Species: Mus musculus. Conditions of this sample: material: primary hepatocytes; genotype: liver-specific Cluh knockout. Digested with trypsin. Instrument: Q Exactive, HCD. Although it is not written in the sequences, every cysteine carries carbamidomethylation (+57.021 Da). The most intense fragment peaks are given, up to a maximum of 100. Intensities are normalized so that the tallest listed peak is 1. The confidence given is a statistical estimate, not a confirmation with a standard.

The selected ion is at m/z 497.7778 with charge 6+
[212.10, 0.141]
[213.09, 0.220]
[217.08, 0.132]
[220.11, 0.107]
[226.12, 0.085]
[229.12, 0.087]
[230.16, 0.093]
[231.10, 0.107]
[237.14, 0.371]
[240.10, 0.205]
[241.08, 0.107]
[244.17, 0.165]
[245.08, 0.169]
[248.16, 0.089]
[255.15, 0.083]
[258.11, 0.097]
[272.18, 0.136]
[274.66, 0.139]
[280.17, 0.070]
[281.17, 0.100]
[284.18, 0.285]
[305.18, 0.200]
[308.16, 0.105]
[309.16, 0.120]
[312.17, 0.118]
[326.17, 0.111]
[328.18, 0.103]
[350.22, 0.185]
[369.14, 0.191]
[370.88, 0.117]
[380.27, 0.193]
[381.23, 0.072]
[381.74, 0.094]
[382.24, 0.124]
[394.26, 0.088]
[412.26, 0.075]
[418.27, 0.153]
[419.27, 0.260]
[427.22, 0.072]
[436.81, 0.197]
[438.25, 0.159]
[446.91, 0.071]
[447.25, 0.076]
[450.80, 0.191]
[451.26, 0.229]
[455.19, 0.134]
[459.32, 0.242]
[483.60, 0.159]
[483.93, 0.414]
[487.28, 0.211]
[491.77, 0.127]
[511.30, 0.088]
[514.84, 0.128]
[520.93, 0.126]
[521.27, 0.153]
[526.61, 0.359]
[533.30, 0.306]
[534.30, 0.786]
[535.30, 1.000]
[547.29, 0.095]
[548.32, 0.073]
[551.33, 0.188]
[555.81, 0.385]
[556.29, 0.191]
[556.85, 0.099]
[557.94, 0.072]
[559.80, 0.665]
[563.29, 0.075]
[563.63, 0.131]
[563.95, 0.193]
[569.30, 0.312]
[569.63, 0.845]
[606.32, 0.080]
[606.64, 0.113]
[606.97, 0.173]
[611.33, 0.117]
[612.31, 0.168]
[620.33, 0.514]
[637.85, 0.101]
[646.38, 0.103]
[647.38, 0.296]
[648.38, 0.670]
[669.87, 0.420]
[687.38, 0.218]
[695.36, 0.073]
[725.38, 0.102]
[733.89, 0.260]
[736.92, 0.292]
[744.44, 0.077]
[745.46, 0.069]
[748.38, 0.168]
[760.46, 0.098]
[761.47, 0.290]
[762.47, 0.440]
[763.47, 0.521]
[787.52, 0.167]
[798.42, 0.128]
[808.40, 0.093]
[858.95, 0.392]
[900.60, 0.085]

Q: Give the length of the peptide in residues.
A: Length: 25 residues.

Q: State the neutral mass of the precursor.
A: 2980.623 Da, i.e. (m/z − 1.00728) × 6.

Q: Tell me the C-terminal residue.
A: That is lysine (K).

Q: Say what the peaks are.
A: 459.32: y3, 230.16: y3(2+), 487.28: y8(2+), 555.81: y9(2+), 370.88: y9(3+), 620.33: y10(2+), 669.87: y11(2+), 446.91: y11(3+), 733.89: y12(2+), 798.42: y13(2+), 237.14: b2, 350.22: b3, 787.52: b7, 394.26: b7(2+), 900.60: b8, 450.80: b8(2+), 514.84: b9(2+), 547.29: y9-NH3(2+), 611.33: y10-H2O(2+), 725.38: y12-NH3(2+), 447.25: y11(3+) 13C

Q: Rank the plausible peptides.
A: VHLKPVLLQTEQEQVEHNLASERRK, confident

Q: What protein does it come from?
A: Acetyl-coenzyme A thioesterase (Acot12, Q9DBK0), residues 122 to 146.

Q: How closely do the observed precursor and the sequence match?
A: Using the theoretical m/z of 497.7774, one obtains an error of +0.8 ppm.

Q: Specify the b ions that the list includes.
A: b2, b3, b7, b8 and b9.